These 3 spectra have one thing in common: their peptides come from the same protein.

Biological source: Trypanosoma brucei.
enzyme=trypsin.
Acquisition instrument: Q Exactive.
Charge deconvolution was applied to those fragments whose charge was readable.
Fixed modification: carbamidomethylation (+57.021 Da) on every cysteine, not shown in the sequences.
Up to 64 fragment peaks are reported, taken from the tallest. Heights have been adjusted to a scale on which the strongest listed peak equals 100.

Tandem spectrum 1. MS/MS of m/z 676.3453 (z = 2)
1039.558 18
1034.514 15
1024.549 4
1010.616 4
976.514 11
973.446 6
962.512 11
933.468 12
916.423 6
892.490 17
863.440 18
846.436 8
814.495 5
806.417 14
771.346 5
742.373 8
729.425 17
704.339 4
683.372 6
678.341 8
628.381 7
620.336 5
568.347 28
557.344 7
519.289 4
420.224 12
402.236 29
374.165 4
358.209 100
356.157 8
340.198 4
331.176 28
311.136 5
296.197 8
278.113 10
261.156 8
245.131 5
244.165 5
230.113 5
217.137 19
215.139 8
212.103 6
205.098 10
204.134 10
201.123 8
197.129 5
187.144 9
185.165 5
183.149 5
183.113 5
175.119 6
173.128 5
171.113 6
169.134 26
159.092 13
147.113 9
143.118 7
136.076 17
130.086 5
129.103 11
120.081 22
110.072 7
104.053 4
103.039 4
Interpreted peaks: y1 +K (147.11), y2 +G (204.13), y3 +G (261.16), y4 +P (358.21), y6 +PI (568.35), y7 +D (683.37), y8 +Y (846.44), y9 +S (933.47), y10 +T (1034.51), b2 +FG (205.10), y1-H2O (129.10), y1-NH3 (130.09), y4-H2O (340.20), PGG internal (212.10), imm F (120.08), imm Y (136.08)
Candidate sequences:
1. FGITSYDPIPGGK, 0.99

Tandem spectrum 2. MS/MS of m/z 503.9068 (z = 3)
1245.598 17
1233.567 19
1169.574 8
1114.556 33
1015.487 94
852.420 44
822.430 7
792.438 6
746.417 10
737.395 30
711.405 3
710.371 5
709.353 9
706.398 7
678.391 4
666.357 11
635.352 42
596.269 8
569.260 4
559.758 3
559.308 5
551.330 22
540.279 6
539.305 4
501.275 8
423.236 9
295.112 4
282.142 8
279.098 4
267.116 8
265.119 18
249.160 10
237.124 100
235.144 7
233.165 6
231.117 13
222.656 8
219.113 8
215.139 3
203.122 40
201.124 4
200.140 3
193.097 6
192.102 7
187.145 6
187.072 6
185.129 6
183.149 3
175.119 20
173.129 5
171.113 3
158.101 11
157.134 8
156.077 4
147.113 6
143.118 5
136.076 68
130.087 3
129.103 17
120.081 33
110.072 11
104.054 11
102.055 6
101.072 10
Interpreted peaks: y1 +R (175.12), y3 +FT (423.24), y4 +K (551.33), y5 +D (666.36), y6 +A (737.40), y7 +D (852.42), y8 +Y (1015.49), y9 +V (1114.56), y10 +M (1245.60), b2 +TY (265.12), a2 (237.12), DA internal (187.07), MV-CO internal (203.12), MV internal (231.12), YM-CO internal (267.12), YD internal (279.10), YM internal (295.11), imm M (104.05), imm F (120.08), imm Y (136.08)
Candidate sequences:
1. TYMVYDADKFTR, 0.99

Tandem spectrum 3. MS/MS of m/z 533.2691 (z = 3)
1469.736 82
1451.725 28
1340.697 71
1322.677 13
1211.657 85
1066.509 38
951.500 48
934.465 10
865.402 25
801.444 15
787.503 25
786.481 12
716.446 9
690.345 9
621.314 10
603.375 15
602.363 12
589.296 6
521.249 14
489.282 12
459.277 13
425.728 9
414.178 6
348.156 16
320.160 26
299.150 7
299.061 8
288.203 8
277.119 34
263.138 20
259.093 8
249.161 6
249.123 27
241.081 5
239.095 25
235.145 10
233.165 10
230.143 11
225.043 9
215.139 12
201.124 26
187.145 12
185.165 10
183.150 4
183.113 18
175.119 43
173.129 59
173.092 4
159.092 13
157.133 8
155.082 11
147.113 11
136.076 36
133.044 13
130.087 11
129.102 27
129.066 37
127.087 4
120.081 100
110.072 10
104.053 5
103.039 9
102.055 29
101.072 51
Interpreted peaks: y1 +R (175.12), y3 +QR (459.28), y3++ (230.14), y6++ +LYD (425.73), y7 +T (951.50), y9 +FL (1211.66), y10 +E (1340.70), y11 +E (1469.74), b2 +GA (129.07), y7-NH3 (934.47), y10-H2O (1322.68), y11-H2O (1451.73), a2 (101.07), LT-CO internal (187.15), LT internal (215.14), EE-H2O internal (241.08), EF-CO internal (249.12), EE internal (259.09), EF internal (277.12), imm E (102.06), imm F (120.08), imm Y (136.08)
Candidate sequences:
1. GAEEFLTLYDQRR, 0.99

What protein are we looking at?
DM10 domain-containing protein (Tb11.47.0006, Q387A9).

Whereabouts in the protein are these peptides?
TYMVYDADKFTR (177-188), FGITSYDPIPGGK (370-382), GAEEFLTLYDQRR (655-667).

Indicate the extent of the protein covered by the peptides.
The sequence coverage is 38 of 752 residues, equal to 5%.